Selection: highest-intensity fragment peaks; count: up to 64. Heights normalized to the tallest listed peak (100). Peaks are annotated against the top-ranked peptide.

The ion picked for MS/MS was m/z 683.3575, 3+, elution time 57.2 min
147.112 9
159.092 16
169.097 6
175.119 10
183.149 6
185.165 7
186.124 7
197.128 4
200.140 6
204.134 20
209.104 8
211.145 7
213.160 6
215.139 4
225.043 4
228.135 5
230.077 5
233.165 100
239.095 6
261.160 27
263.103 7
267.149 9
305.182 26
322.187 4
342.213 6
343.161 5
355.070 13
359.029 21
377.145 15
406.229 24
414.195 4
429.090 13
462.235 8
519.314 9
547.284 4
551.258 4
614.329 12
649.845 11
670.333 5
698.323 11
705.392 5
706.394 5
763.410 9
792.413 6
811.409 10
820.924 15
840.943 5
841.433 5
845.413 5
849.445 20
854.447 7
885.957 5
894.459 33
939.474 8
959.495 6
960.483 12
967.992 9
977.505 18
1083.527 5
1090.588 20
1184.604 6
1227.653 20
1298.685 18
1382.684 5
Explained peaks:
| m/z | ion |
|---|---|
| 233.165 | a2 |
| 894.459 | y16(2+) |
| 261.160 | b2 |
| 305.182 | y3 |
| 406.229 | y4 |
| 1227.653 | y11 |
| 1090.588 | y10 |
| 204.134 | y2 |
| 849.445 | y8 |
| 977.505 | y9 |
| 1298.685 | y12 |
| 159.092 | Imm-W |
| 377.145 | int. FDN |
| 820.924 | y15(2+) |
| 614.329 | y11(2+) |
| 960.483 | y9-17 |
| 649.845 | y12(2+) |
| 519.314 | y5 |
| 147.112 | y1 |
| 967.992 | y17(2+) |
| 763.410 | y14(2+) |
| 209.104 | int. AH |
| 186.124 | y2-18 |
| 263.103 | int. FD |
| 959.495 | y9-18 |
| 200.140 | int. NI-28 |
| 230.077 | int. DN |
| 343.161 | int. DNI |
| 706.394 | y13(2+) |
| 705.392 | y6 |
| 228.135 | int. NI |
| 414.195 | int. DNIA |
| 215.139 | int. LT |
| 197.128 | int. LT-18 |
| 322.187 | int. IAH |
Proposed peptide: LFFDNIAHLQGSWLTTGK (0.99)
Modified residues: none
Calculated mass: 2047.0527 Da
Precursor mass error: -1.0 ppm
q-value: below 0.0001
Protein's organism: Frankia alni

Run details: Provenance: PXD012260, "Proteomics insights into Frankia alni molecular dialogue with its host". Taxonomy: Frankia alni ACN14a. Protein digestion was performed with trypsin. Measurements were performed with Q Exactive as the instrument.